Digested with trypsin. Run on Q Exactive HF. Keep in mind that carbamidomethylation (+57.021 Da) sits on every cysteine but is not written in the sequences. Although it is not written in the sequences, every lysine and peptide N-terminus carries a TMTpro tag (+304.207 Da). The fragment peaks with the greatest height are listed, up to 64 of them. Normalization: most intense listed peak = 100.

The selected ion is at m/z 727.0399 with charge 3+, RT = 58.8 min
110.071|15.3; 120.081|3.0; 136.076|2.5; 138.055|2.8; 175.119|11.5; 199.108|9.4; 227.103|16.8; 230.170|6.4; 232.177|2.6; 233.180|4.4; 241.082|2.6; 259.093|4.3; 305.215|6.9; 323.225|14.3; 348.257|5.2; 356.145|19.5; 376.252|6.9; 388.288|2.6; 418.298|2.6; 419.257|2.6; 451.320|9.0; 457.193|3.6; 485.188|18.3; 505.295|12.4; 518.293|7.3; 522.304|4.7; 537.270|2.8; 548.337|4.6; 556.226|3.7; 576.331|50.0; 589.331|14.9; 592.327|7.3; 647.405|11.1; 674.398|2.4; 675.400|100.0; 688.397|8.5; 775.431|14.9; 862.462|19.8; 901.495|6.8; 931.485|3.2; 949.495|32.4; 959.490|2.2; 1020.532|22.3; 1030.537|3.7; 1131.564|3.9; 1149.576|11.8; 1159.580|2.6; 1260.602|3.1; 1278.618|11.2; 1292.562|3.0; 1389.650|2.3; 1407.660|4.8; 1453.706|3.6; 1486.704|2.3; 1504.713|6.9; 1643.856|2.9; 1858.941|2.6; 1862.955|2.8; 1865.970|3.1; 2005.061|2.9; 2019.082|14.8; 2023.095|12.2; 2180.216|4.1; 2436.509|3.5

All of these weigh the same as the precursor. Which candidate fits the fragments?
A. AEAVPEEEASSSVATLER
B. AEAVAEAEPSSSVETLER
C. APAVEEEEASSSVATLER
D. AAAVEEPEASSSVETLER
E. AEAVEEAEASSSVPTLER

Which one? A, AEAVPEEEASSSVATLER.

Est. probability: 0.99
What each peak is:
ion	m/z
y1	175.119
y4	518.293
y5	589.331
y6	688.397
y7	775.431
y8	862.462
y9	949.495
y10	1020.532
y11	1149.576
y12	1278.618
y13	1407.660
y14	1504.713
b1	376.252
b2	505.295
b3	576.331
b4	675.400
b6	901.495
b7	1030.537
b8	1159.580
y9-H2O	931.485
y11-H2O	1131.564
y12-H2O	1260.602
y13-H2O	1389.650
y14-H2O	1486.704
a1	348.257
a3	548.337
a4	647.405
PE-CO internal	199.108
PE internal	227.103
EE-H2O internal	241.082
EE internal	259.093
PEE internal	356.145
PEEE internal	485.188
PEEEA internal	556.226
tag ion	305.215